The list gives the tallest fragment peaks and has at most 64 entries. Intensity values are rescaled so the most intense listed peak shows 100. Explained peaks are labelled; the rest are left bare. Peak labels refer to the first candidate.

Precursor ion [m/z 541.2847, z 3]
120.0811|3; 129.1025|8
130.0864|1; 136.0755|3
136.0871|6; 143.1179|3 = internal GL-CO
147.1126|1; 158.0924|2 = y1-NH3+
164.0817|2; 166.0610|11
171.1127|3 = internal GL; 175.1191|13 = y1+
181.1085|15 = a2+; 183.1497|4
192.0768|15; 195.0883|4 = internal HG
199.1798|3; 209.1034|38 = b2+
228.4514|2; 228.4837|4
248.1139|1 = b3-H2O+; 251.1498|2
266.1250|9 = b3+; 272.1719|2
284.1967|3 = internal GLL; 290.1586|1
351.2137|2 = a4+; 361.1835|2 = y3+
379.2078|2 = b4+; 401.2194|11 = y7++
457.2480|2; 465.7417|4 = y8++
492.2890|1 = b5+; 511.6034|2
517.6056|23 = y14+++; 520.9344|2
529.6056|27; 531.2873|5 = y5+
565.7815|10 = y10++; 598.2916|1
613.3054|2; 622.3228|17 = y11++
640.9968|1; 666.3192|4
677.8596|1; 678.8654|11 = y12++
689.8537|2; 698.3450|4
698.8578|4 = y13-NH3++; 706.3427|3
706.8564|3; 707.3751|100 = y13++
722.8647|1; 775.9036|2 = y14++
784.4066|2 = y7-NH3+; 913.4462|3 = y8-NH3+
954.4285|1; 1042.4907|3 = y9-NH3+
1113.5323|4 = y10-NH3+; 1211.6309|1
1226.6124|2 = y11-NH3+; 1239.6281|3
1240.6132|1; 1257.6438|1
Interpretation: AHGLLAEENRGLGER (firm)
Modifications: none | Formula: C67H112N24O23 | Theoretical neutral mass: 1620.8332 Da | Backbone bonds with an ion: 10 of 14 | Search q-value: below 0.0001 | Species: Homo sapiens | Precursor neutral mass: 1620.832 Da

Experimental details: The sample was taken from Homo sapiens. Sample conditions: strain: HEK-293T; material: nuclear extract; extract: mNeonGreen-Trap immunoprecipitation. Proteins were cut into peptides with trypsin. Acquisition details: instrument Orbitrap Exploris 480, fragmentation HCD.